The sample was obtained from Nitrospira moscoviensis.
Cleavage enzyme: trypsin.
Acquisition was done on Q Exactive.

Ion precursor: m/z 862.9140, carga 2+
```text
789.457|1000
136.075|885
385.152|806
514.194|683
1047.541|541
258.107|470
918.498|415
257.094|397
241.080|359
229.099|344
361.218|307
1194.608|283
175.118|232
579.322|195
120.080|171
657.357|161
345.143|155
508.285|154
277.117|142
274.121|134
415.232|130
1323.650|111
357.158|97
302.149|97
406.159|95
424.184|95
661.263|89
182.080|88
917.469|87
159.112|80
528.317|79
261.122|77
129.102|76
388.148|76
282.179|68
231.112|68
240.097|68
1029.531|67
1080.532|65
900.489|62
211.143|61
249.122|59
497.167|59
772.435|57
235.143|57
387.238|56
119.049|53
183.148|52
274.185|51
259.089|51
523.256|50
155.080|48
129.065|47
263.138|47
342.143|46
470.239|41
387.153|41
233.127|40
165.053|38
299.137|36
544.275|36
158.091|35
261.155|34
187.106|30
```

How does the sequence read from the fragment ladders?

Precursor: m/z 862.9140; charge: 2+; neutral mass: 1723.813 Da.

The y ions, taken from the C-terminus, build up from water plus a proton (19.018):
y1 175.118: +156.100 = R
y2 274.185: +99.067 = V
y3 361.218: +87.033 = S
y4 508.285: +147.067 = F
y5 579.322: +71.037 = A
y7 789.457: +210.135 = a gap that could be L/I + P
y8 918.498: +129.041 = E
y9 1047.541: +129.043 = E
y10 1194.608: +147.067 = F
y11 1323.650: +129.042 = E
Last y -> MH+ (whole peptide): 401.17 = a gap (residues unknown)

From these steps alone: (401.17 Da)EFEE(210.135 Da)AFSVR.

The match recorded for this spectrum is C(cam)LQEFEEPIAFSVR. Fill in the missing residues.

C(cam)LQ weighs 401.173, for the gap of 401.17.
PI weighs 210.137, for the gap of 210.135.
Total: 1723.824 Da calculated, 1723.813 Da from the precursor.

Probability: 99%
Identified fragments:
120.080,F immonium
158.091,y1-NH3
159.112,internal SV-CO
175.118,y1
183.148,internal PI-CO
187.106,internal SV
211.143,internal PI
240.097,internal QE-H2O
241.080,internal EE-H2O
249.122,internal EF-CO
258.107,internal QE
259.089,internal EE
274.121,b2
274.185,y2
277.117,internal EF
282.179,internal PIA
361.218,y3
385.152,b3-NH3
388.148,internal EFE-H2O
406.159,internal EFE
508.285,y4
514.194,b4-NH3
579.322,y5
661.263,b5-NH3
772.435,y7-NH3
789.457,y7
900.489,y8-H2O
918.498,y8
1029.531,y9-H2O
1047.541,y9
1194.608,y10
1323.650,y11